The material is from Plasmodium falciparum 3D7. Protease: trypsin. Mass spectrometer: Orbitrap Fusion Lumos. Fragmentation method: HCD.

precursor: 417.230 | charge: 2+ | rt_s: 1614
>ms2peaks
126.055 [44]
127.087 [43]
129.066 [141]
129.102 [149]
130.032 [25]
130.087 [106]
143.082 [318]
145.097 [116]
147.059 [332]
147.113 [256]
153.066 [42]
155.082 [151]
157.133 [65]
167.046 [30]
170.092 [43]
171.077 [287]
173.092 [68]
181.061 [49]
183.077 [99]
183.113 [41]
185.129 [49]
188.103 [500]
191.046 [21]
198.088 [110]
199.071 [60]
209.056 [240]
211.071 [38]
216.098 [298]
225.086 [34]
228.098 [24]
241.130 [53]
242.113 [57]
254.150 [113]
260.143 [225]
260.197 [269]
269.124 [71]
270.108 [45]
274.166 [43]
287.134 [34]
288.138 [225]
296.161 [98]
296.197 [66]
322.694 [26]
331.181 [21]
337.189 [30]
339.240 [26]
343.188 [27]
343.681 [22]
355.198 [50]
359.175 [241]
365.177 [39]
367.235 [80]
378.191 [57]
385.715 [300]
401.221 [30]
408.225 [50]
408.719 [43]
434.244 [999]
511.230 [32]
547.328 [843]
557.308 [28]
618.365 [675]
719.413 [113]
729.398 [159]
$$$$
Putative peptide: NTAIC(+71.04)IK
How sure: 90%
Modifications: propionamide on C5; Elemental formula: C35H64N10O11S; Theoretical neutral mass: 832.4477 Da; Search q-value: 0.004; From protein: Serine-repeat antigen protein 6 (SERA6, Q9TY96); Position in protein: 471-477; Measured neutral mass: 832.445 Da; Stretches of unproven order: none
Assigned peaks:
434.244  y3
547.328  y4
618.365  y5
188.103  a2
216.098  b2
260.197  y2
147.113  y1
359.175  int. AIC(+71.04)
260.143  int. IC(+71.04)-CO
288.138  int. IC(+71.04)
155.082  int. TA-H2O
129.102  y1-H2O
145.097  int. TA-CO
719.413  y6
198.088  b2-H2O
130.087  y1-NH3
269.124  b3-H2O
173.092  int. TA
157.133  int. AI-CO
199.071  b2-NH3
408.225  precursor-H2O²⁺
185.129  int. AI
270.108  b3-NH3
274.166  y4²⁺
408.719  precursor-NH3²⁺
287.134  b3
401.221  int. IC(+71.04)I